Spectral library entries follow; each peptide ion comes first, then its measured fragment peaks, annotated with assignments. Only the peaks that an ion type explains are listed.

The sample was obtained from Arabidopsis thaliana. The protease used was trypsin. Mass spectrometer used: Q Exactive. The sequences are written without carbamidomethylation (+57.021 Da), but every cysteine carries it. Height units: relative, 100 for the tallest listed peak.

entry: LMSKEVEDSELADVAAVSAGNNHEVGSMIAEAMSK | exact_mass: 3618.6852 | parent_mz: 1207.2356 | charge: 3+
peak_mz,Abund,label
365.184,57.8,y3
436.220,78.8,y4
460.257,25.5,b4
565.261,33.6,y5
571.288,36.5,b5-H2O
589.300,79.1,b5
636.298,62.3,y6
688.370,100.0,b6
724.325,23.3,b13²⁺
749.383,23.4,y7
809.364,26.4,y15²⁺
817.412,50.1,b7
932.435,52.9,b8
967.457,20.6,y9
1002.455,24.4,b9-NH3
1024.476,80.0,y10
1123.542,34.3,y11
1148.505,38.1,b10
1252.594,45.2,y12
1261.580,27.6,b11
1389.639,22.2,y13
1447.657,34.6,b13
1674.738,40.5,y16
1688.789,20.9,b16
1787.877,20.6,b17
1832.826,62.5,y18
1931.909,23.9,y19
Estimated probability: 99%

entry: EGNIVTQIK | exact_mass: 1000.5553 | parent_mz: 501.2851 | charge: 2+
peak_mz,Abund,label
72.081,89.2,V immonium
84.045,25.9,E-H2O immonium
84.081,19.3,K-NH3 immonium
86.097,95.2,L/I immonium
87.055,21.0,N immonium
101.071,47.7,Q immonium
102.055,28.1,a1
129.102,42.3,y1-H2O
130.086,24.1,y1-NH3
147.112,51.6,y1
169.060,34.1,b2-H2O
230.113,32.1,int(TQ)
260.196,31.1,y2
273.119,18.3,a3
283.103,83.0,b3-H2O
301.113,31.4,b3
311.171,17.7,int(VTQ-H2O)
329.180,24.7,int(VTQ)
396.184,17.4,b4-H2O
489.302,96.7,y4
588.371,100.0,y5
Estimated probability: 99%

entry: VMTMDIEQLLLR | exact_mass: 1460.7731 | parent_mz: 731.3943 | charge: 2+
peak_mz,Abund,label
104.053,16.9,M immonium
175.118,32.5,y1
203.120,100.0,a2
205.099,32.9,int(MT-CO)
231.115,48.3,b2
233.095,14.8,int(MT)
288.202,17.4,y2
314.151,18.0,b3-H2O
332.163,30.4,b3
348.120,28.7,int(TMD)
401.286,18.5,y3
514.370,14.9,y4
642.425,25.5,y5
771.468,63.1,y6
884.557,34.8,y7
999.579,83.2,y8
1130.620,51.1,y9
1231.665,87.2,y10
Estimated probability: 99%